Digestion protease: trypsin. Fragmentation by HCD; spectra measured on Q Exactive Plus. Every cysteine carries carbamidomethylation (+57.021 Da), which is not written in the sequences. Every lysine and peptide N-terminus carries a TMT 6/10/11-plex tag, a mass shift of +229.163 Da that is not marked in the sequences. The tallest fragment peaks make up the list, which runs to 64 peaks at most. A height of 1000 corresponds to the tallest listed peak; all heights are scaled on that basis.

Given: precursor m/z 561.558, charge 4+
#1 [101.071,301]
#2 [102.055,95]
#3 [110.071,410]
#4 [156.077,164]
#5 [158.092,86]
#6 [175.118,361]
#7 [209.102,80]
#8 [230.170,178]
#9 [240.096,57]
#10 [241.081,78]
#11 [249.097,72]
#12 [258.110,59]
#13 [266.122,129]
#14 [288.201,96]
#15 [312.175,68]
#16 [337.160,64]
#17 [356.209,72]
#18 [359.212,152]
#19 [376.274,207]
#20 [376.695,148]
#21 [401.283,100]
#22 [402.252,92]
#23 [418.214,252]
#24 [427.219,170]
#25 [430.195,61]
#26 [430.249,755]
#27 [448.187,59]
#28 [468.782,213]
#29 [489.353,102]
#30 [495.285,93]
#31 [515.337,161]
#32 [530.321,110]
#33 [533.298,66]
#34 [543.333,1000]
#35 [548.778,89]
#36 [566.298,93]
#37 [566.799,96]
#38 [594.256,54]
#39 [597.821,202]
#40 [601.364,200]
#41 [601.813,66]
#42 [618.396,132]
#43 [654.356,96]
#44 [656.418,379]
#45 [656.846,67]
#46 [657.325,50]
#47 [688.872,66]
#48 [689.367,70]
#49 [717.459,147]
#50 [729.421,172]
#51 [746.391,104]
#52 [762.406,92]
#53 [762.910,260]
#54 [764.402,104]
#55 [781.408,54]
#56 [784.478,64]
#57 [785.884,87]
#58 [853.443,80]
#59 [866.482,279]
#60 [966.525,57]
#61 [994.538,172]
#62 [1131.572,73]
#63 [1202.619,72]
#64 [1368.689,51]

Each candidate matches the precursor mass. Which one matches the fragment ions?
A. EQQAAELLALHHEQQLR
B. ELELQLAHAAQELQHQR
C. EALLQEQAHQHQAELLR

C, that is, EALLQEQAHQHQAELLR. Count the b and y ions that match: 4 for A, 2 for B and 17 for C.

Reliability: almost certain
Peak labels:
- b(3), 543.333
- b(2), 430.249
- immonium H, 110.071
- b(4), 656.418
- y(1), 175.118
- immonium Q, 101.071
- y(7), 866.482
- y(5), 601.364
- cleaved tag, 230.170
- y(6), 729.421
- y(8), 994.538
- a(3), 515.337
- b(1), 359.212
- internal HQ, 266.122
- y(4), 530.321
- y(3), 401.283
- y(9)++ isotope, 566.799
- y(2), 288.201
- immonium E, 102.055
- y(9)++, 566.298
- a(2), 402.252
- y(13)-NH3++, 785.884
- y(1)-NH3, 158.092
- internal AH, 209.102
- y(10), 1202.619
- y(6)-H2O++, 356.209
- b(10)++, 689.367
- y(11)-H2O++, 656.846
- y(10)++, 601.813
- internal QAH, 337.160
- b(5), 784.478
- internal QE, 258.110
- internal QE-H2O, 240.096